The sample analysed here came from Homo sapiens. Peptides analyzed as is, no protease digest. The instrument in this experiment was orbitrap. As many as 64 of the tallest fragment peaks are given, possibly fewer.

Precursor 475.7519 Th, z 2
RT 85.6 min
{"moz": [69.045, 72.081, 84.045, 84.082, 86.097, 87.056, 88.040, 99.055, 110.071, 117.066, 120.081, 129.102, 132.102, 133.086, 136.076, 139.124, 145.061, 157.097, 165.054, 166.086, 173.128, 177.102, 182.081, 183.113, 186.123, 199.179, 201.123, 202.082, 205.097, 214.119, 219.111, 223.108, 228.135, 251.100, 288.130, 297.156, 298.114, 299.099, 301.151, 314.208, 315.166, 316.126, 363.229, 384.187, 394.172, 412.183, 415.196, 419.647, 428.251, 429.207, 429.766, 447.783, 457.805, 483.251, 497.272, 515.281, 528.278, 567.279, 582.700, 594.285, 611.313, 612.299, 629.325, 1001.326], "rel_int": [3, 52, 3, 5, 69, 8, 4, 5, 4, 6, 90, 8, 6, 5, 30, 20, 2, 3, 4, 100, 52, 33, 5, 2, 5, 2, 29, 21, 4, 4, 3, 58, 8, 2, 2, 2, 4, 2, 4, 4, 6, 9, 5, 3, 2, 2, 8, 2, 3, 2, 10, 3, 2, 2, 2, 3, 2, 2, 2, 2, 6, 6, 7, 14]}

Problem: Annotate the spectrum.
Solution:
72.081,imm. V
86.097,imm. L/I
87.056,imm. N
120.081,imm. F
129.102,internal-VG-28
157.097,internal-VG
166.086,y1
173.128,a2
183.113,b2-18
186.123,internal-NV-28
201.123,b2
202.082,internal-NS
205.097,y2-18
214.119,internal-NV
223.108,y2
228.135,internal-IN
297.156,internal-INS-18
298.114,internal-NSN-18
301.151,internal-SNV
314.208,b3
315.166,internal-INS
316.126,internal-NSN
415.196,internal-NSNV
428.251,b4
429.207,internal-INSN
497.272,b5-18
515.281,b5
611.313,b6-18
612.299,b6-17
629.325,b6

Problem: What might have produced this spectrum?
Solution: SLINSNVGF - 99%

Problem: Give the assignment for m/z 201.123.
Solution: The ion b2 gives the peak at m/z 201.123; it corresponds to the first 2 residues (SL), charge 1+.

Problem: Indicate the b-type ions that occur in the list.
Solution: b2, b3, b4, b5 and b6.

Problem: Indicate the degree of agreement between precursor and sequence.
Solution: The calculated m/z comes out at 475.7507, for an error of +2.5 ppm.

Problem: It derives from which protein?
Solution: Nucleolar RNA helicase 2 (DDX21, Q9NR30), residues 628 to 636.